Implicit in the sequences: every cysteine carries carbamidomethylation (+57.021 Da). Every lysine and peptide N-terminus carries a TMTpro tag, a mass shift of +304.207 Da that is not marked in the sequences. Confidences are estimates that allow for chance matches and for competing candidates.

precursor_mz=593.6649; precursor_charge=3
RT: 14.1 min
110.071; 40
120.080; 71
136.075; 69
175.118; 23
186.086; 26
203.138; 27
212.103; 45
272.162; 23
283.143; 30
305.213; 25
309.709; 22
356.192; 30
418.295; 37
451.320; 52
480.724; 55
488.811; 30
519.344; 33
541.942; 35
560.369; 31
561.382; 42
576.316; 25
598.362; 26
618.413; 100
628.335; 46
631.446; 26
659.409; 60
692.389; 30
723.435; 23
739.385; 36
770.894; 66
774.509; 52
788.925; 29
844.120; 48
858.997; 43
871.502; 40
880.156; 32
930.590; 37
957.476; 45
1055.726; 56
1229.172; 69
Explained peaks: 203.14 [y2 +AI], 418.30 [b1 +I], 519.34 [b2 +T], 618.41 [b3 +V], 930.59 [b7], 305.21 [intact tag]
Best hit: ITVVGVGQVGMACAI
ID confidence: 90%
Alternatives: n/a
Modified residues: only the fixed ones; Calculated mass: 1777.9755 Da; Error: -1.5 ppm; Backbone bonds with an ion: 5 of 14; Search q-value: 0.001; Order not shown by the fragments: V4-G7, Q8-C13, A14-I15

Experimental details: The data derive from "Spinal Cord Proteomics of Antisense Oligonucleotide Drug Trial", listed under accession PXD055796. Sample origin: Homo sapiens. Sample conditions: run type: fraction series; material: spinal cord tissue; extract: high-pH reversed-phase peptide fraction; fraction: 28. For digestion, trypsin was used. Fragment spectra were generated by HCD and measured on Orbitrap Astral.